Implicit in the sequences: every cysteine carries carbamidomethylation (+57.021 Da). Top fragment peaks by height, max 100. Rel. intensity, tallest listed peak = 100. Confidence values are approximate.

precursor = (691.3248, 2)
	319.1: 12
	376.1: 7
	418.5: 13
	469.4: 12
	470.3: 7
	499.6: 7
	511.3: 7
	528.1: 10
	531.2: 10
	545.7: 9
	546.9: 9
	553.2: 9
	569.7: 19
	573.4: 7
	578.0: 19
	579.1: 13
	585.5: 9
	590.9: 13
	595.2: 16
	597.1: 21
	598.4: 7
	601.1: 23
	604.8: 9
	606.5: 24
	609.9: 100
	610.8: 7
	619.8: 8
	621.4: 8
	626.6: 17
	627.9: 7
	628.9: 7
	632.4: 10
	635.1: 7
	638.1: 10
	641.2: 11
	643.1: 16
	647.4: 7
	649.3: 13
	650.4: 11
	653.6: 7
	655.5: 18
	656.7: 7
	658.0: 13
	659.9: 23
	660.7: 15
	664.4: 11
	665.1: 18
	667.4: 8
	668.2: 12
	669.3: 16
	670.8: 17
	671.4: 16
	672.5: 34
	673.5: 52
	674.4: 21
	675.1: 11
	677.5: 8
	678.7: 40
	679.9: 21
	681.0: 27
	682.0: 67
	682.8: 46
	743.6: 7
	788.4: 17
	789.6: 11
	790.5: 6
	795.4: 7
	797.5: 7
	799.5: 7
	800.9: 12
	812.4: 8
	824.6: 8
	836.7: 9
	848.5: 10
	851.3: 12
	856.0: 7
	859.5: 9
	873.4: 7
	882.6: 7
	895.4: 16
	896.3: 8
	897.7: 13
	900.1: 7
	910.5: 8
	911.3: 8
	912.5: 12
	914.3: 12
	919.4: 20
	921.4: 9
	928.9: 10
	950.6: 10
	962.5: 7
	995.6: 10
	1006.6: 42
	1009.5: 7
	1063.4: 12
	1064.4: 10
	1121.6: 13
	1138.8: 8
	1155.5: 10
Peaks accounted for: y3 (319.1) | y5 (531.2) | y7 (788.4) | y8 (919.4) | y9 (1006.6) | y10 (1121.6) | y11++ (609.9) | b3 (376.1) | b7 (851.3) | b9 (1063.4) | precursor-H2O++ (682.0) | b9 13C (1064.4)
Call: YPDSMQELVGSR (confident, 99%)
Precursor error: +0.5 ppm | Intensity explained: 22% | Bonds covered: 7 of 11 | Measured neutral mass: 1380.635 Da

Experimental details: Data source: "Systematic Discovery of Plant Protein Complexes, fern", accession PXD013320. The sample was taken from Ceratopteris richardii. Sample details: run type: fraction series; material: frond extract; extract: native extract, size exclusion chromatography. The protease here was trypsin. Acquisition instrument: Orbitrap Fusion. MS2 resolution: low (0.5 m/z tolerance).